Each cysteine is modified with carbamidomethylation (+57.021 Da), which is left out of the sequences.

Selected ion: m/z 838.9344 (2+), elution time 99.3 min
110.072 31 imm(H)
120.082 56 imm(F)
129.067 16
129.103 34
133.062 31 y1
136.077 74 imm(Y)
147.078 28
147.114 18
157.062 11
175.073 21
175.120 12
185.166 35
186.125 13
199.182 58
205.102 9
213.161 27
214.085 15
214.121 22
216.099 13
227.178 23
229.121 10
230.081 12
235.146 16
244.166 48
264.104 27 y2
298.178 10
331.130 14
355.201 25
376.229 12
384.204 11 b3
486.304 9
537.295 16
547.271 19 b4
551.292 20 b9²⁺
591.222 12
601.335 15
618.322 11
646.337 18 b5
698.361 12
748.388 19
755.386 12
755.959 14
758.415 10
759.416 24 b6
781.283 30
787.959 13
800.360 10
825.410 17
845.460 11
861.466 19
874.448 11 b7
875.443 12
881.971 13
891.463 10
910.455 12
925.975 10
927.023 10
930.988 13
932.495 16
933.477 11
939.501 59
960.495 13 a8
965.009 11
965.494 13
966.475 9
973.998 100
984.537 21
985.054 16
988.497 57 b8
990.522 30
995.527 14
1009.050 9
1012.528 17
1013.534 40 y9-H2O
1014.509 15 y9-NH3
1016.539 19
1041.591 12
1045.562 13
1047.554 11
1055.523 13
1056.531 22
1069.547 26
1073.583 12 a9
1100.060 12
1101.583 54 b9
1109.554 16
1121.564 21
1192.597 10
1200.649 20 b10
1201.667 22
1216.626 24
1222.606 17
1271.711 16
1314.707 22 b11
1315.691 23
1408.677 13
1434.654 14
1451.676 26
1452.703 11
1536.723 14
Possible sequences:
  VFHYVLDNLVNVMN, probability 0.99
Modifications: none
Molecular formula: C77H117N19O21S
Calculated mass: 1675.8392 Da
Precursor error: +9.0 ppm
Matched intensity: 27%
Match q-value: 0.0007
From protein: Acetyl-CoA carboxylase 1 (ACACA, Q13085)
Taxon: Homo sapiens
Precursor neutral mass: 1675.854 Da
Termini: one end was not made by the enzyme

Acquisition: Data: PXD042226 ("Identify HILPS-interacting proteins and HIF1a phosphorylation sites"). The specimen is from Homo sapiens. Sample details: material: RNA pull-down eluate; treatment: bait: biotinylated sense HILPS RNA. Enzyme: trypsin. The instrument in this experiment was Q Exactive; ions were fragmented by HCD.